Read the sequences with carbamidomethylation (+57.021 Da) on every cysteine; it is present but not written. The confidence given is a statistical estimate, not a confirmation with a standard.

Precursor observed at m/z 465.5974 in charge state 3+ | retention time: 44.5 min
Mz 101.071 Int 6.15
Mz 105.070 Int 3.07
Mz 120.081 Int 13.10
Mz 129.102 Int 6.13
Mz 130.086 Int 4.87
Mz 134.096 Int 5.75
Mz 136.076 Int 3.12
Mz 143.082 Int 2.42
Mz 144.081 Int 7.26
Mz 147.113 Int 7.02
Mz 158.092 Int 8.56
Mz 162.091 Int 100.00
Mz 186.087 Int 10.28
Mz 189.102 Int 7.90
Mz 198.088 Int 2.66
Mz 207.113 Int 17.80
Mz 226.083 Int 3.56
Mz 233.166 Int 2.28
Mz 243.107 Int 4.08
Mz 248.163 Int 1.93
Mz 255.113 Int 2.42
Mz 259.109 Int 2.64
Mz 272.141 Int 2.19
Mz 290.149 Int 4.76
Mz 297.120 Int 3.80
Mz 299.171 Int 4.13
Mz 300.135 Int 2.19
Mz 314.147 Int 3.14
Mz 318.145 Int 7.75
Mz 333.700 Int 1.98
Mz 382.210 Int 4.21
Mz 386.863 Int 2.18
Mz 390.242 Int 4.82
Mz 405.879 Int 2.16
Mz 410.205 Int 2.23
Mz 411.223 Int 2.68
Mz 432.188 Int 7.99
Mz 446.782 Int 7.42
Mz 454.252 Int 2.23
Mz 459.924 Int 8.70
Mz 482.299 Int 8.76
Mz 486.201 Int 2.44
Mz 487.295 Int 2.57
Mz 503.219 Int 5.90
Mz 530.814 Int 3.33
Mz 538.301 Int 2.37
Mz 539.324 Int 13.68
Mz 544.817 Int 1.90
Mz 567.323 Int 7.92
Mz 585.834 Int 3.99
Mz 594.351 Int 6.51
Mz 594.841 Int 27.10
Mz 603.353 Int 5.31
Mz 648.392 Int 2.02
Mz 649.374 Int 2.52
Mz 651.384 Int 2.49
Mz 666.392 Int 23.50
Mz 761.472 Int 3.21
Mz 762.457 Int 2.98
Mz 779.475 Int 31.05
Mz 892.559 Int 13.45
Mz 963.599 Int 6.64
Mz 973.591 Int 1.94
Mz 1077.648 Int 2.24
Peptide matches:
  (+42.01)-FQNALLVRYTK, 0.99
Mods: acetylation on the N-terminus
Calculated mass: 1393.7718 Da
Bonds covered: 10 of 10
Species: Homo sapiens
Residues whose order the peaks leave open: none
Peaks accounted for:
* 147.113 = y_1
* 248.163 = y_2
* 411.223 = y_3
* 567.323 = y_4
* 666.392 = y_5
* 333.700 = y_5^2
* 779.475 = y_6
* 390.242 = y_6^2
* 892.559 = y_7
* 446.782 = y_7^2
* 963.599 = y_8
* 482.299 = y_8^2
* 1077.648 = y_9
* 539.324 = y_9^2
* 603.353 = y_10^2
* 318.145 = b_2
* 432.188 = b_3
* 503.219 = b_4
* 129.102 = y_1-H2O
* 130.086 = y_1-NH3
* 761.472 = y_6-H2O
* 762.457 = y_6-NH3
* 530.814 = y_9-NH3^2
* 594.351 = y_10-H2O^2
* 594.841 = y_10-NH3^2
* 300.135 = b_2-H2O
* 486.201 = b_4-NH3
* 162.091 = a_1
* 290.149 = a_2
* 459.924 = parent-NH3^3
* 158.092 = internal-NA-CO
* 186.087 = internal-NA
* 243.107 = internal-QN
* 299.171 = internal-NAL
* 314.147 = internal-QNA
* 101.071 = imm Q
* 120.081 = imm F
* 136.076 = imm Y

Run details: Taxonomy: Homo sapiens. For digestion, trypsin was used. Fragmentation was done with HCD.